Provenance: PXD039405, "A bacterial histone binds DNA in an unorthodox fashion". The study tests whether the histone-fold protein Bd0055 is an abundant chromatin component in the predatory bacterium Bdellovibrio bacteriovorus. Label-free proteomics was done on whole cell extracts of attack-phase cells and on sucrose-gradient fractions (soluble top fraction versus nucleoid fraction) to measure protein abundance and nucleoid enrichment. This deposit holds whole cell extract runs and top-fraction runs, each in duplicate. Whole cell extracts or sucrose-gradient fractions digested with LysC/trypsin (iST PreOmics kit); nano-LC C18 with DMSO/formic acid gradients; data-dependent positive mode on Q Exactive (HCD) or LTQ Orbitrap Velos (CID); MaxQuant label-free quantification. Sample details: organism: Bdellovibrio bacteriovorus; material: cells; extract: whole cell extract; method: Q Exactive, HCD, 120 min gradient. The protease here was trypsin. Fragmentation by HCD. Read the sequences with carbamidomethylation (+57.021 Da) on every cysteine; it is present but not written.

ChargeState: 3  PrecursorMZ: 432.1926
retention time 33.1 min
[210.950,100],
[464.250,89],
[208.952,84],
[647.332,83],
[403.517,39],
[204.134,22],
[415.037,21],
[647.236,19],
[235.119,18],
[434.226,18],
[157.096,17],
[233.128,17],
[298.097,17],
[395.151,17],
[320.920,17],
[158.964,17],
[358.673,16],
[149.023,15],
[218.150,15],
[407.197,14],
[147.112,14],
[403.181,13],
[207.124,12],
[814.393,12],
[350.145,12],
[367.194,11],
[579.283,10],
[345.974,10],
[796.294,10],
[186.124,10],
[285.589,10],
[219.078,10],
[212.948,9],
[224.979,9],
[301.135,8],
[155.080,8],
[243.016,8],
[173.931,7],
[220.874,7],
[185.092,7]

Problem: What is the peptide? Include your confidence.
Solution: SPCHPHDPYGK (0.99)

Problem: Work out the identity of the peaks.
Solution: 147.112 -> y1 | 204.134 -> y2 | 367.194 -> y3 | 464.250 -> y4 | 579.283 -> y5 | 358.673 -> y6²⁺ | 407.197 -> y7²⁺ | 403.181 -> y10³⁺ | 185.092 -> b2 | 186.124 -> y2-H2O | 157.096 -> a2 | 350.145 -> internal-PHD | 395.151 -> internal-PCH